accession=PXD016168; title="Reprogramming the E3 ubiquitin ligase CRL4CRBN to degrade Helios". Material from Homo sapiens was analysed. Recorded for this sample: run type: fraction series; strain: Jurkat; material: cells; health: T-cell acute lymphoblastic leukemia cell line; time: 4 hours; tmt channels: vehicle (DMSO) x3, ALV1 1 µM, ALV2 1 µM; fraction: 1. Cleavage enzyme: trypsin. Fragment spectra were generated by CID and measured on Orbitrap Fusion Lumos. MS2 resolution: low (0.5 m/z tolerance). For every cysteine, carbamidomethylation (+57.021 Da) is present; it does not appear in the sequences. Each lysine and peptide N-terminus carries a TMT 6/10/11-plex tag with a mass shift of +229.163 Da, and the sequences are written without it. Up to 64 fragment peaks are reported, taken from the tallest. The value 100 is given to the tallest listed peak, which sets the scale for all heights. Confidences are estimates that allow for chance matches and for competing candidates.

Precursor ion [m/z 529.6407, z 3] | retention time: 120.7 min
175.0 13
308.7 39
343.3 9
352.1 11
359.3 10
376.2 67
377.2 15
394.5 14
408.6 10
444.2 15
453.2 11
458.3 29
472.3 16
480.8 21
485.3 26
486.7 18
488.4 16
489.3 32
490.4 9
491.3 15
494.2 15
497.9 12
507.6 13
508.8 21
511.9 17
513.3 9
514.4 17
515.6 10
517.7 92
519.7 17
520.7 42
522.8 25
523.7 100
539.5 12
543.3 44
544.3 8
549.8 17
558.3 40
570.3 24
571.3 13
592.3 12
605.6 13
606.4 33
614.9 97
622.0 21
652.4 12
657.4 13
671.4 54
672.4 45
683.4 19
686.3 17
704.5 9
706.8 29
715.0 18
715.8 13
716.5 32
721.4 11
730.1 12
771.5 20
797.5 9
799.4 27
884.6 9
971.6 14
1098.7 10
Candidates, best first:
1. DRDSLVEALLAR 99%
Modifications: only the fixed ones | Chemical formula: C65[13C]4H120N19[15N]O22 | Calculated monoisotopic mass: 1585.8991 Da | Bonds covered: 10 of 11 | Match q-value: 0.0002 | Protein: TBC1 domain family member 8 (TBC1D8, O95759) | Residues: 379-390 | Neutral mass: 1585.900 Da
What each peak is:
- 175.0: y1
- 308.7: b3^2+
- 359.3: y3
- 458.3: b6^2+
- 472.3: y4
- 486.7: y9^2+
- 522.8: b7^2+
- 523.7: precursor-H2O^3+
- 543.3: y5
- 544.3: y5 isotope
- 558.3: b8^2+
- 614.9: b9^2+
- 622.0: y11^2+
- 671.4: b10^2+
- 686.3: b4-NH3
- 706.8: b11^2+
- 771.5: y7
- 799.4: b5-NH3
- 884.6: y8
- 971.6: y9